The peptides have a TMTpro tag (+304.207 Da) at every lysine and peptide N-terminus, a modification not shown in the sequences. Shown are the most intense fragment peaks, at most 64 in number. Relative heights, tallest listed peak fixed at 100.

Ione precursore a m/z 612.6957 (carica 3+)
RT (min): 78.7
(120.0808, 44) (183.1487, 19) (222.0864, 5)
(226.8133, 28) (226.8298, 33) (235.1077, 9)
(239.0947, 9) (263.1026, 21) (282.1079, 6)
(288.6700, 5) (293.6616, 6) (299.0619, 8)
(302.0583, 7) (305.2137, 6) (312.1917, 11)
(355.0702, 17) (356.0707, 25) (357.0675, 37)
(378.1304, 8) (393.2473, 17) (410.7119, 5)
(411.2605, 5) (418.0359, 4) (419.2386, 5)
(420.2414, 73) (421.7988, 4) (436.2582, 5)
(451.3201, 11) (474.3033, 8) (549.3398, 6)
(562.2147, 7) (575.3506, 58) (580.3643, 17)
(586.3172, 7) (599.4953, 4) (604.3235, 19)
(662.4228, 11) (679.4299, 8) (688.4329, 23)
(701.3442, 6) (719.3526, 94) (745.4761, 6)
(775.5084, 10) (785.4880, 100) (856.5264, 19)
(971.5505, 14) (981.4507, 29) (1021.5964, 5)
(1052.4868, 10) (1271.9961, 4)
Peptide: MILLMGGHVEK - 90%
Mass error: -0.3 ppm | Share of listed intensity explained: 8% | Bond coverage: 7 of 10 | Taxon: Bdellovibrio bacteriovorus | Neutral mass: 1835.065 Da | Order not fixed by the main ion series: M5-H8
Peak identities: 305.21: whole tag; 436.26: b(1)+; 451.32: y(1)+; 549.34: b(2)+; 580.36: y(2)+; 662.42: b(3)+; 679.43: y(3)+; 775.51: b(4)+
Likely co-fragmented peptide: DPSDFDAPITVLSR, 3+, precursor 612.99. Ions: 474.30: y(4)+; 575.35: y(5)+; 604.32: b(3)+; 688.43: y(6)+; 719.35: b(4)+; 785.49: y(7)+; 856.53: y(8)+; 971.55: y(9)+; 981.45: b(6)+; 1052.49: b(7)+

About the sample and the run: The origin of the sample is Bdellovibrio bacteriovorus HD100. The sample: strain: HD100 and K-12 MG1655; material: cell pellet; genotype: wild type; medium: Ca/HEPES buffer. Protease for the digest: trypsin. Which instrument? Orbitrap Fusion Lumos.